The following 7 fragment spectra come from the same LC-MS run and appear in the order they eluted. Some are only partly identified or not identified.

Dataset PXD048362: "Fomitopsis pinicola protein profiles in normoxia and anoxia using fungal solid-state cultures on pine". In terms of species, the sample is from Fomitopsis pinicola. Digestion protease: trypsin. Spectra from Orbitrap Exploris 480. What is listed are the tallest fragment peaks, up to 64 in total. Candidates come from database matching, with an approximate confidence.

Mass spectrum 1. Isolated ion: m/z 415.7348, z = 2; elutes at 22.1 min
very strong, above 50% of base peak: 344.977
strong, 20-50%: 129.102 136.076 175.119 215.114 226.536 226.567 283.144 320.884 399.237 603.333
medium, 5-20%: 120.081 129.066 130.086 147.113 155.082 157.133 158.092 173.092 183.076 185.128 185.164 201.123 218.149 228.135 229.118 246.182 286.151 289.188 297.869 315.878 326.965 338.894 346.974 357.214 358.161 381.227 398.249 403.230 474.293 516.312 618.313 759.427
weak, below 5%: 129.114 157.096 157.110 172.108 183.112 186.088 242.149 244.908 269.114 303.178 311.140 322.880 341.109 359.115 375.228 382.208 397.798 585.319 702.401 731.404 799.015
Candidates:
  AGVEVEVK, probability 90%
Cleavages seen: 7 of 7; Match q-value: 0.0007; Precursor neutral mass: 829.455 Da; Residues the ladder does not order: none
Peak identities: b2 at 129.066 | y1-H2O at 129.102 | y1-NH3 at 130.086 | y1 at 147.113 | b3 at 228.135 | y2 at 246.182 | y3-H2O at 357.214 | y3 at 375.228 | y4 at 474.293 | y5-H2O at 585.319 | y5 at 603.333 | y6 at 702.401 | y7 at 759.427

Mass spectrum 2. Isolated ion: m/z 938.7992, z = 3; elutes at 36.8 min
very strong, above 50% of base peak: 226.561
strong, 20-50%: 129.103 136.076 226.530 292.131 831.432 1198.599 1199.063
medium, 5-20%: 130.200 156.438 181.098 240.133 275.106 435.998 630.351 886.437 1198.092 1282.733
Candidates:
  YQKPVNNDTHGYDGPIAISNGGQIQK, probability 60%
Precursor neutral mass: 2813.376 Da
Peak identities: y1-H2O at 129.103 | Y immonium at 136.076 | b2-NH3 at 275.106 | b2 at 292.131 | y6 at 630.351 | y8 at 831.432 | y23^2 at 1198.092 | y23^2 13C at 1198.599 | y13 at 1282.733

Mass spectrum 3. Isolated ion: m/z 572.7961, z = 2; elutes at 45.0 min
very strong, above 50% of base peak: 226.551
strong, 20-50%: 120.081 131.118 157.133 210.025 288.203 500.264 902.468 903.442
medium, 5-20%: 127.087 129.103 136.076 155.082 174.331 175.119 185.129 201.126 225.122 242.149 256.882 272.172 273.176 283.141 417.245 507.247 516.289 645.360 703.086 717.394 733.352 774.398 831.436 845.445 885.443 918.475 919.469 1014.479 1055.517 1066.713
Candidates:
  LQEELDELR, probability 99%
Cleavages seen: 6 of 8; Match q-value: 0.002; Precursor neutral mass: 1143.578 Da; Residues the ladder does not order: L1-Q2, L5-D6
Peak identities: y1 at 175.119 | b2-NH3 at 225.122 | b2 at 242.149 | y2 at 288.203 | y3 at 417.245 | y8-H2O^2 at 507.247 | y5 at 645.360 | y6 at 774.398 | y7 at 903.442 | y8-NH3 at 1014.479

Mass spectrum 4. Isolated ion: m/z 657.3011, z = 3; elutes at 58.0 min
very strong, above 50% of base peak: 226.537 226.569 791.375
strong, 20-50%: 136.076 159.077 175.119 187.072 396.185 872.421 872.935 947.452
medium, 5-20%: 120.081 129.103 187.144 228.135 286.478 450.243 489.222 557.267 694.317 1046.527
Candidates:
  DAEDDIQHVGVPEDFQR, probability 90%
Cleavages seen: 7 of 16; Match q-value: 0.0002; Precursor neutral mass: 1968.881 Da; Residues the ladder does not order: D1-A2, E3-H8, G10-V11, E13-D14, F15-Q16
Peak identities: F immonium at 120.081 | a2 at 159.077 | y1 at 175.119 | b2 at 187.072 | y6^2 at 396.185 | y3 at 450.243 | y5 at 694.317 | y6 at 791.375 | y7-H2O at 872.421 | y8 at 947.452 | y9 at 1046.527

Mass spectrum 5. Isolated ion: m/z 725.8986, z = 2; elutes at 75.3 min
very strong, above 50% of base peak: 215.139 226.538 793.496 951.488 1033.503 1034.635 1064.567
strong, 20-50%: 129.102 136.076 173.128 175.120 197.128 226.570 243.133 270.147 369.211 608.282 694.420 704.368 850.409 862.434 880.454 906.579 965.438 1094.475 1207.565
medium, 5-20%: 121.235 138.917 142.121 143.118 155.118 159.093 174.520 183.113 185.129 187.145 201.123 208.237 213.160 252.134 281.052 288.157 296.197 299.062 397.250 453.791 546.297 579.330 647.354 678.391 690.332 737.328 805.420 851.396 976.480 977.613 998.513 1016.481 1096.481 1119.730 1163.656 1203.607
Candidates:
  VSTVIASDVFGSIR, probability 98%
Cleavages seen: 7 of 13; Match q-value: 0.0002; Precursor neutral mass: 1449.783 Da; Residues the ladder does not order: V1-T3, S7-D8, F10-I13
Peak identities: y1 at 175.120 | b3-H2O at 270.147 | b3 at 288.157 | b4-H2O at 369.211 | y5 at 579.330 | y6 at 678.391 | y8-H2O at 862.434 | y8 at 880.454 | y9 at 951.488 | y10 at 1064.567 | y11 at 1163.656
Probably mixed in: ELIEDLESMSQR, charge 2, m/z 725.35; its peaks: b2 at 243.133 | y5 at 608.282 | y6 at 737.328 | y7 at 850.409 | y8 at 965.438 | y9 at 1094.475 | y10 at 1207.565

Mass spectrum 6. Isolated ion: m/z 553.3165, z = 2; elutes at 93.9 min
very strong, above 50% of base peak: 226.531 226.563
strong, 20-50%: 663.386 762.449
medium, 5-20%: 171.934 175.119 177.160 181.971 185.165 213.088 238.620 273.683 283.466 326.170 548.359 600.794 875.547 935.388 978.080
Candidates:
  ETLVDFLIR, probability 99%
Cleavages seen: 5 of 8; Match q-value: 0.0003; Precursor neutral mass: 1104.618 Da; Residues the ladder does not order: E1-T2, F6-I8
Peak identities: y1 at 175.119 | b2-H2O at 213.088 | b3-H2O at 326.170 | y4 at 548.359 | y5 at 663.386 | y6 at 762.449 | y7 at 875.547

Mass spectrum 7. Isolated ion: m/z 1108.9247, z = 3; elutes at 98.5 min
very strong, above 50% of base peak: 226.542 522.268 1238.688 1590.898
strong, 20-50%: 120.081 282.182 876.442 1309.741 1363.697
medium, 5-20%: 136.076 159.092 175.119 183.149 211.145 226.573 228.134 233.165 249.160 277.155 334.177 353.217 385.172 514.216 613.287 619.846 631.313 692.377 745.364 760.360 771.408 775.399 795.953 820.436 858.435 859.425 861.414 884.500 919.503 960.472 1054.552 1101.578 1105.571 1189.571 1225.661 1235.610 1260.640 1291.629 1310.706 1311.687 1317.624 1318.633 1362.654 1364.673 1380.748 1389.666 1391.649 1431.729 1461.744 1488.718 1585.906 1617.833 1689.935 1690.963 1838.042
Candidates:
  YIGIDNVTPSEAEVFVPLAAPSGLISATISRH, probability 90%
Cleavages seen: 14 of 31; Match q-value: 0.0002; Precursor neutral mass: 3323.752 Da; Residues the ladder does not order: Y1-I2, I4-V7, P9-E11, A12-E13, P17-L18, P21-L24, S26-H32
Peak identities: F immonium at 120.081 | Y immonium at 136.076 | int. PL-CO at 183.149 | int. PL at 211.145 | a2 at 249.160 | b2 at 277.155 | int. PLA at 282.182 | b3 at 334.177 | int. PLAA at 353.217 | int. PSEA at 385.172 | int. PSEAE at 514.216 | int. PSEAEV at 613.287 | y12^2 at 619.846 | y7 at 771.408 | b7 at 775.399 | y16^2 at 795.953 | b8-H2O at 858.435 | b8-NH3 at 859.425 | b8 at 876.442 | y8 at 884.500 | b11 at 1189.571 | y12 at 1238.688 | y13 at 1309.741 | y14 at 1380.748 | b13 at 1389.666 | b14 at 1488.718 | y16 at 1590.898 | y17 at 1689.935